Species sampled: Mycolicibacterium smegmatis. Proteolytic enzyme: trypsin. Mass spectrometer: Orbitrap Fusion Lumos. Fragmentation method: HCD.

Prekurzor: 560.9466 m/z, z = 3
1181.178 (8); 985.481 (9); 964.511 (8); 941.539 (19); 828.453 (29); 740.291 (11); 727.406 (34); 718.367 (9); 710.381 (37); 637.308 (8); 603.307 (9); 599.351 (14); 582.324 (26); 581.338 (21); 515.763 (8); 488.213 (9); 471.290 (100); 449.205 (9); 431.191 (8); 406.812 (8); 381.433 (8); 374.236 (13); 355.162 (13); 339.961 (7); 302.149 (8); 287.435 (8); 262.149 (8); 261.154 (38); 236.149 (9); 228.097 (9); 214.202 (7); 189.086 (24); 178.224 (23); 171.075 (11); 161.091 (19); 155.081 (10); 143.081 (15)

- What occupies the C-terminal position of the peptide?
  Lysine, K.

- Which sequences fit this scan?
  STGPYSM[Oxidation]ITQQPLGGK (confidence 99%)

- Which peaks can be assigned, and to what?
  [(155.081, "int(GP)"), (161.091, "a2"), (171.075, "b2-18"), (189.086, "b2"), (228.097, "b3-18"), (236.149, "y5(2+)"), (261.154, "y3"), (374.236, "y4"), (449.205, "int(SM[Oxidation]IT)"), (471.290, "y5"), (488.213, "b5-18"), (582.324, "y6-17"), (599.351, "y6"), (710.381, "y7-17"), (718.367, "y13(2+)"), (727.406, "y7"), (740.291, "b7"), (828.453, "y8"), (941.539, "y9")]

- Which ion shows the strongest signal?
  m/z 471.290 represents y5, namely the last 5 residues (PLGGK), charge 1+.

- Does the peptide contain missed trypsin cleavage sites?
  Missed sites: 0.

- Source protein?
  DNA-directed RNA polymerase subunit beta (rpoB, P60281), residues 1036 to 1051.

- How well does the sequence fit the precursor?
  m/z (calc) = 560.9469; error = -0.5 ppm.